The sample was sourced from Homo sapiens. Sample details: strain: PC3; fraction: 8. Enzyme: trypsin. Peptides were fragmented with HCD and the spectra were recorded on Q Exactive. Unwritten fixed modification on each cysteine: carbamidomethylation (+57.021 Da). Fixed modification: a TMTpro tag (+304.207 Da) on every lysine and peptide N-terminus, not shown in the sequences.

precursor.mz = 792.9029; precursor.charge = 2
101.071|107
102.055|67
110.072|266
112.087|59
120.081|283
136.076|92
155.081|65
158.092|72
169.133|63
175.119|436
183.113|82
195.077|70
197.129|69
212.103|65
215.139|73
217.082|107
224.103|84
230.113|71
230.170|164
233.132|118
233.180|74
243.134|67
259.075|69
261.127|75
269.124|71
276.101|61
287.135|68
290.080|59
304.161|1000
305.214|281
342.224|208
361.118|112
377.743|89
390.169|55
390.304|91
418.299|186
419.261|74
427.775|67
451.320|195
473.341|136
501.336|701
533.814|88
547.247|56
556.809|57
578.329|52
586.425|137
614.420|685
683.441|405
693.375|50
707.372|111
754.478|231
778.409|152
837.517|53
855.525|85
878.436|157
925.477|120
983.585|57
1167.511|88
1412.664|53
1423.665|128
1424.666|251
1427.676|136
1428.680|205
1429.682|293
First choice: LCEAFLAGDER [0.99]
Theoretical neutral mass: 1583.7938 Da
Error: -1.6 ppm
Explained intensity: 35%
Protein match: Cytosolic endo-beta-N-acetylglucosaminidase (ENGASE, Q8NFI3)
Residues: 201-211
Protein's organism: Homo sapiens
Fragment assignments: {"y2": 304.161, "y1": 175.119, "imm F": 120.081, "cleaved tag": 305.214, "b1": 418.299, "y8": 878.436, "b4": 778.409, "b5": 925.477, "int CEA": 361.118, "b3": 707.372, "a1": 390.304, "y10": 1167.511, "y1-NH3": 158.092, "y2-NH3": 287.135, "imm E": 102.055, "imm R-NH3": 112.087, "y5": 547.247, "b2": 578.329}